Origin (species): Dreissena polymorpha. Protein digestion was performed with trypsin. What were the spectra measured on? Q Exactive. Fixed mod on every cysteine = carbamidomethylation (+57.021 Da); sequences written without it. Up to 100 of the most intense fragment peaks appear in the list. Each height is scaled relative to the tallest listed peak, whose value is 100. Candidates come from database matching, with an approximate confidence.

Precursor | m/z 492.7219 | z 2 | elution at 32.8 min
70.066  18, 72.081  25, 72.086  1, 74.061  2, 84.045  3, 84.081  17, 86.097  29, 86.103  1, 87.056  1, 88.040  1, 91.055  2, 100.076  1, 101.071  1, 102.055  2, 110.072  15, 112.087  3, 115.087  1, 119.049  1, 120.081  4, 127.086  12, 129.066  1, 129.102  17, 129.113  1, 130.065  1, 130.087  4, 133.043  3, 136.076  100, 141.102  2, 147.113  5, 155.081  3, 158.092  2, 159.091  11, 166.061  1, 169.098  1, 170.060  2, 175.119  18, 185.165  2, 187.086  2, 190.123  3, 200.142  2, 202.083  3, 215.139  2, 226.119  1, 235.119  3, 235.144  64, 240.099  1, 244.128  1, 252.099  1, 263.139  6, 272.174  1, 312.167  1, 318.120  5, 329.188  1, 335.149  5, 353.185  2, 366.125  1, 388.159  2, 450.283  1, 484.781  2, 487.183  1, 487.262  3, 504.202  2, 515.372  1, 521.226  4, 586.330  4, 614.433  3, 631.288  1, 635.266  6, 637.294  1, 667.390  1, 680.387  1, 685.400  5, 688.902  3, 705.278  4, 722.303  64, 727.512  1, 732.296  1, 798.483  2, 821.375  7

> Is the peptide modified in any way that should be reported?
The answer is no.

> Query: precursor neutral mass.
983.429 Da [(m/z − 1.00728) × 2].

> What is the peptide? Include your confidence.
  YVSNWCR, firm

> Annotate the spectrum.
72.081: V immonium, 87.056: N immonium, 112.087: R-NH3 immonium, 129.113: R immonium, 133.043: C(cam) immonium, 136.076: Y immonium, 158.092: y1-NH3, 159.091: W immonium, 175.119: y1, 202.083: internal-SN, 235.144: a2, 263.139: b2, 318.120: y2-NH3, 335.149: y2, 388.159: internal-SNW, 504.202: y3-NH3, 521.226: y3, 635.266: y4, 705.278: y5-NH3, 722.303: y5, 821.375: y6

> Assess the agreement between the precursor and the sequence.
The expected m/z is 492.7214, making the error +0.9 ppm.

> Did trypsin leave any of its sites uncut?
None present.

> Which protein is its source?
Innexin (inx, A0A9D4KCZ9), residues 175 to 181.